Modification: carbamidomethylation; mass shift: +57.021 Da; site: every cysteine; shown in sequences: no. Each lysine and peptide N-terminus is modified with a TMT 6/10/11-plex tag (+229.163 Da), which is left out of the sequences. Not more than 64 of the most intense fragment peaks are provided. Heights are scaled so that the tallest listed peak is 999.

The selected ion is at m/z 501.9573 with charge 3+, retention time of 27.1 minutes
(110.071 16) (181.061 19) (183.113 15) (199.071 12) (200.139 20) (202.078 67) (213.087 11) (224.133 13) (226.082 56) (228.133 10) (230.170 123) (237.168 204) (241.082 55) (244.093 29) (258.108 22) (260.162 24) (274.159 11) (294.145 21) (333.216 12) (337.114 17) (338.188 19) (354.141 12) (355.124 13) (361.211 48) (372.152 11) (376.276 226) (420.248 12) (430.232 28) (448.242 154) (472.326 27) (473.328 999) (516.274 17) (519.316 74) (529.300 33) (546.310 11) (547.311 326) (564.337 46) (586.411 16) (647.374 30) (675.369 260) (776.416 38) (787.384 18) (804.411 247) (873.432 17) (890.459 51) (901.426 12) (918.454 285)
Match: MSVQENIPK
Match confidence: 99%
Mods: only the fixed ones | Mass error: -2.1 ppm | Matched intensity: 89% | Bonds covered: 8 of 8 | Precursor neutral mass: 1502.850 Da | Order not shown by the fragments: none
What each peak is:
(110.071 16) [none] (181.061 19) [none] (183.113 15) [none] (199.071 12) [none] (200.139 20) [int(VQ-CO)] (202.078 67) [none] (213.087 11) [none] (224.133 13) [none] (226.082 56) [int(EN-H2O)] (228.133 10) [int(VQ)] (230.170 123) [intact tag] (237.168 204) [y_2^2+] (241.082 55) [none] (244.093 29) [int(EN)] (258.108 22) [int(QE)] (260.162 24) [none] (274.159 11) [none] (294.145 21) [none] (333.216 12) [a_1] (337.114 17) [none] (338.188 19) [none] (354.141 12) [int(QEN-H2O)] (355.124 13) [none] (361.211 48) [b_1] (372.152 11) [int(QEN)] (376.276 226) [y_1] (420.248 12) [a_2] (430.232 28) [b_2-H2O] (448.242 154) [b_2] (472.326 27) [none] (473.328 999) [y_2] (516.274 17) [none] (519.316 74) [a_3] (529.300 33) [b_3-H2O] (546.310 11) [none] (547.311 326) [b_3] (564.337 46) [none] (586.411 16) [y_3] (647.374 30) [a_4] (675.369 260) [b_4] (776.416 38) [a_5] (787.384 18) [b_5-NH3] (804.411 247) [b_5] (873.432 17) [none] (890.459 51) [a_6] (901.426 12) [b_6-NH3] (918.454 285) [b_6]

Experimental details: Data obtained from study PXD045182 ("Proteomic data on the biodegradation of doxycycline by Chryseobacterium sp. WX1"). The biological material was derived from Chryseobacterium sp. P567. Sample details: strain: WX1; material: cells; time: 24 h; medium: doxycycline degradation medium. The digest was prepared with trypsin. Which instrument and fragmentation? Orbitrap Exploris 480 and HCD.